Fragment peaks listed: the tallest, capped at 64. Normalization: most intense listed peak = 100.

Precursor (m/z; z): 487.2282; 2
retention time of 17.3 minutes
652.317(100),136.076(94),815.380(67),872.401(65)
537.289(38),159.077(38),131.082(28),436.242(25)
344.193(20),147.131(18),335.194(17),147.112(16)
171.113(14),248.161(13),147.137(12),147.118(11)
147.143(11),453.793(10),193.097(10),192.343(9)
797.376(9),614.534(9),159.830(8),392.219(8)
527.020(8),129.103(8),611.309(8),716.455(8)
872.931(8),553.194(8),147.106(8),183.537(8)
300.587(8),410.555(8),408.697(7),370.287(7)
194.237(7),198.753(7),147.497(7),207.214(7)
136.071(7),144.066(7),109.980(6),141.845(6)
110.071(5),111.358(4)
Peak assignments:
mz,ion
147.112,y1 +K
248.161,y2 +T
335.194,y3 +S
436.242,y4 +T
537.289,y5 +T
652.317,y6 +D
815.380,y7 +Y
872.401,y8 +G
159.077,b2 +TG
129.103,y1-H2O
797.376,y7-H2O
131.082,a2
136.076,immonium Y
Peptide: TGYDTTSTK
Est. probability: 0.99
Lower-ranked matches: none
Calculated mass: 972.4400 Da; Mass error: +1.9 ppm; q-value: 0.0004; Order taken from the database: none

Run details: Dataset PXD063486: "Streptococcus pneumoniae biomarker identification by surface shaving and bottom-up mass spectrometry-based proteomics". Biological source: Streptococcus pneumoniae. Surface proteomics of 11 genetically diverse clinical Streptococcus pneumoniae strains, selected by pan-genome analysis, to find species-specific protein and peptide biomarkers for diagnostics and treatment targets. Each strain was surface-shaved with trypsin in three biological replicates and analysed by label-free LC-MS/MS. Sample details: strain: CCUG 17113; material: intact cells (surface-shaved peptides); medium: Columbia agar with 5% horse blood; time: 18 h (stationary phase); extract: trypsin surface shaving; method: Orbitrap Fusion Lumos, DDA. Digestion protease: trypsin.